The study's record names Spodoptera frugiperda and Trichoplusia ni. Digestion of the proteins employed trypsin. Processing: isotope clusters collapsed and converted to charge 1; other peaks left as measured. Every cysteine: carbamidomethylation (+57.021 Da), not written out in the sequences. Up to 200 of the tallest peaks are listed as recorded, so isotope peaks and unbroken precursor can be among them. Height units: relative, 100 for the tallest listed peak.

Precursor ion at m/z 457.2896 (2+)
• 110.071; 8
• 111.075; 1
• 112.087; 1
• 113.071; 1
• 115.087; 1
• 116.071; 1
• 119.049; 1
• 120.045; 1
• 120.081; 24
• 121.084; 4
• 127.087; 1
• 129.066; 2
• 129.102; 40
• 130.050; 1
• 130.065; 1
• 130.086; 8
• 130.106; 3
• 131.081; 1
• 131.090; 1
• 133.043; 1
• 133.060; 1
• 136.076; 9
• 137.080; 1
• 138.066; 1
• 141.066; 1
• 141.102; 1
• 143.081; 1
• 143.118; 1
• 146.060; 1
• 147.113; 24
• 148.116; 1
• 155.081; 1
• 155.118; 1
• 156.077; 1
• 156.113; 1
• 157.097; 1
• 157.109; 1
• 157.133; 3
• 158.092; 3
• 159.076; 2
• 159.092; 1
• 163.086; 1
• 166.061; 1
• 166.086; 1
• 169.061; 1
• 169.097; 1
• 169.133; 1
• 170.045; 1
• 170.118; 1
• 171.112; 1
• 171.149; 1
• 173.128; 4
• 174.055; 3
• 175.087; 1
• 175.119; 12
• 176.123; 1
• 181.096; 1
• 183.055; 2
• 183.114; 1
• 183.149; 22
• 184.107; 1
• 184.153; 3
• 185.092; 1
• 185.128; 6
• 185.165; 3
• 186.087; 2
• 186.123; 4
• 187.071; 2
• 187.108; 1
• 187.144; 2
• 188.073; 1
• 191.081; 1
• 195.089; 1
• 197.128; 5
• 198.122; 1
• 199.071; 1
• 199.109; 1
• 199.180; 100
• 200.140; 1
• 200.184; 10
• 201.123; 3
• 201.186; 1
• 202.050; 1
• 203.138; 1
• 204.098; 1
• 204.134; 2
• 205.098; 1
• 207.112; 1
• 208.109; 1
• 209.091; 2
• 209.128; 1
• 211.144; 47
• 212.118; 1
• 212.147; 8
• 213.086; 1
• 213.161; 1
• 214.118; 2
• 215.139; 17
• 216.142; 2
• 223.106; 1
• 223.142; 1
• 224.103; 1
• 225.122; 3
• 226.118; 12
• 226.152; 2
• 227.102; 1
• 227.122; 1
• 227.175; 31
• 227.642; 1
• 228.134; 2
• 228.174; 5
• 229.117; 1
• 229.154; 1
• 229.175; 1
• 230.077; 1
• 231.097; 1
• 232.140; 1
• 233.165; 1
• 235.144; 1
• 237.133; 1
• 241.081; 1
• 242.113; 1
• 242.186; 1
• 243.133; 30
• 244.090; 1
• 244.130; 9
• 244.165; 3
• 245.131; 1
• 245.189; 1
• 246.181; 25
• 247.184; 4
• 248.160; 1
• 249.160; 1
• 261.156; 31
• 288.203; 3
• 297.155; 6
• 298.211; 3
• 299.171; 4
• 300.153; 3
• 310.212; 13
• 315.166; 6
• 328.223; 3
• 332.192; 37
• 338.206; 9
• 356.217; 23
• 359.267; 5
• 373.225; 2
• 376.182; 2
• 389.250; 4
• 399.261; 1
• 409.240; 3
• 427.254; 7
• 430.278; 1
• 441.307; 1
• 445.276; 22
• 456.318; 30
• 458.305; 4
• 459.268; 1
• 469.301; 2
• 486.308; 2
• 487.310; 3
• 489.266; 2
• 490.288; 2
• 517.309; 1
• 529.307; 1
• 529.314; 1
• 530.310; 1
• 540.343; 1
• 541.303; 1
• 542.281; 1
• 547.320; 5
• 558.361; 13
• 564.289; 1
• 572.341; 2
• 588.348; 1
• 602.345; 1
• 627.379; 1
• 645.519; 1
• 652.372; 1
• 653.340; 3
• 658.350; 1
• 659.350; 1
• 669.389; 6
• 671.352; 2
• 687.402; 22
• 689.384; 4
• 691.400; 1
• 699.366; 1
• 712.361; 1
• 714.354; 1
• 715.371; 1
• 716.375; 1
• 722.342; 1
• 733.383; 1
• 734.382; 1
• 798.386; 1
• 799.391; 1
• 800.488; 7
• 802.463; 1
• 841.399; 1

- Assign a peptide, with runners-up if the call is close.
  LLEIIANK [99%]

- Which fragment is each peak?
  129.102 = y1-18, 130.086 = y1-17, 131.090 = y1-17 iso1, 147.113 = y1, 148.116 = y1 iso1, 157.133 = int IA-28, 158.092 = int AN-28, 185.128 = int IA, 186.087 = int AN, 199.180 = a2, 200.184 = a2 iso1, 201.186 = a2 iso2, 215.139 = int LE-28, 216.142 = int LE-28 iso1, 223.142 = y4^2+, 225.122 = int LE-18, 227.175 = b2, 243.133 = int LE, 244.130 = y2-17, 245.131 = y2-17 iso1, 261.156 = y2, 298.211 = int IIA, 299.171 = int IAN, 315.166 = y3-17, 328.223 = a3, 332.192 = y3, 338.206 = b3-18, 356.217 = b3, 427.254 = int EIIA, 441.307 = a4, 445.276 = y4, 469.301 = b4, 558.361 = y5, 669.389 = y6-18, 687.402 = y6, 800.488 = y7